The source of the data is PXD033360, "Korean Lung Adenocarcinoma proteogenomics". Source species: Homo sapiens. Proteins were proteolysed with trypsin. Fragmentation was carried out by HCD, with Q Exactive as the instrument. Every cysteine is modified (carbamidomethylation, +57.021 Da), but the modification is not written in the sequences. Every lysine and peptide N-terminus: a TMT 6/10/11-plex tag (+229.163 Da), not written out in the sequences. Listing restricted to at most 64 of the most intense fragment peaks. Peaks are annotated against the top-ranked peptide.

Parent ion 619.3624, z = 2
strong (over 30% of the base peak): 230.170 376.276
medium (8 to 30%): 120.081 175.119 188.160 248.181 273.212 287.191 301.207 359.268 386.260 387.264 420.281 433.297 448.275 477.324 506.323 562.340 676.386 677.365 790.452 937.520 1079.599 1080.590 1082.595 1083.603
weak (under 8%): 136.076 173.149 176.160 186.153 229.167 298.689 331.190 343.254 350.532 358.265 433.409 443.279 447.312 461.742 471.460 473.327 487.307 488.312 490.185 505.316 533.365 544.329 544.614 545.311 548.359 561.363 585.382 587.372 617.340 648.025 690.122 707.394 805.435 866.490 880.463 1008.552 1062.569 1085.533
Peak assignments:
ion	m/z
immonium F	120.081
whole tag	230.170
a1	273.212
b1	301.207
y1-H2O	358.265
y1	376.276
a2	420.281
y2	433.297
b2	448.275
a3	533.365
y3-H2O	544.329
y3-NH3	545.311
b3	561.363
y3	562.340
b4	676.386
y4	677.365
y5	790.452
b5	805.435
y6	937.520
Plausible peptides: {"AFIDQ(deam)GK": "almost certain"}
Modifications: deamidation on Q5
Chemical formula: C51[13C]8H94N10[15N]2O16
Calculated monoisotopic mass: 1236.7120 Da
Precursor error: -1.4 ppm
Explained intensity: 55%
Cleavages seen: 6 of 6
Order not shown by the fragments: none